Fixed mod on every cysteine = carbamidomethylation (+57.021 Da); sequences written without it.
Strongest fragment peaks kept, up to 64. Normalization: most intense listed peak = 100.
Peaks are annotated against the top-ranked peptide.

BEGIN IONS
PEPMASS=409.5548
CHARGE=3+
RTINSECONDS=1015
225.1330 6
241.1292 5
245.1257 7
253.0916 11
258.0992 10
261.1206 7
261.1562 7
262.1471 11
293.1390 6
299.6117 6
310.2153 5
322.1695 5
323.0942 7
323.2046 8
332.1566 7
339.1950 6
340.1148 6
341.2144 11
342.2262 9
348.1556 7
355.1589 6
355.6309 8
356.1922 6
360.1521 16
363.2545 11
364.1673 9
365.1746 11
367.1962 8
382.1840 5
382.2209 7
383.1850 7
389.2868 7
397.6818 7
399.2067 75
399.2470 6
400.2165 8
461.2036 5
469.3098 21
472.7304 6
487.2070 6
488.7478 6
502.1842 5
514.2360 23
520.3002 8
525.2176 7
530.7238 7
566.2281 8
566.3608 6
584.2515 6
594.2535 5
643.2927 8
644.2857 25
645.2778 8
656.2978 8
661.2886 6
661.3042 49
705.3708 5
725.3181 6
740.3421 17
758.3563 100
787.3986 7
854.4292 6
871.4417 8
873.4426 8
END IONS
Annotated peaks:
- 225.1330: b2-H2O
- 245.1257: y2-NH3
- 253.0916: DH internal
- 262.1471: y2
- 341.2144: NIL internal
- 360.1521: PFD internal
- 382.1840: y3-NH3
- 399.2067: y3
- 469.3098: b4
- 514.2360: y4
- 566.3608: b5
- 643.2927: y5-H2O
- 644.2857: y5-NH3
- 661.3042: y5
- 740.3421: y6-H2O
- 758.3563: y6
- 854.4292: y7-NH3
- 871.4417: y7
Candidates:
1. KNILPFDHSR	99%
Molecular formula: C55H87N17O15 | Calculated monoisotopic mass: 1225.6568 Da | Precursor mass error: -11.5 ppm | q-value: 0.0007 | Source protein: Tyrosine-protein phosphatase non-receptor type 6 (Ptpn6, P29351) | Protein's organism: Mus musculus | Neutral mass: 1225.643 Da | Peptide ends: one end was not made by the enzyme

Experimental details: Taxon: Mus musculus. Conditions of this sample: material: spleen macrophages; health: beta-thalassemia; genotype: Hbbth3/+ (heterozygous beta1/beta2 globin deletion). The enzyme used for digestion was trypsin. Which instrument? timsTOF Pro 2.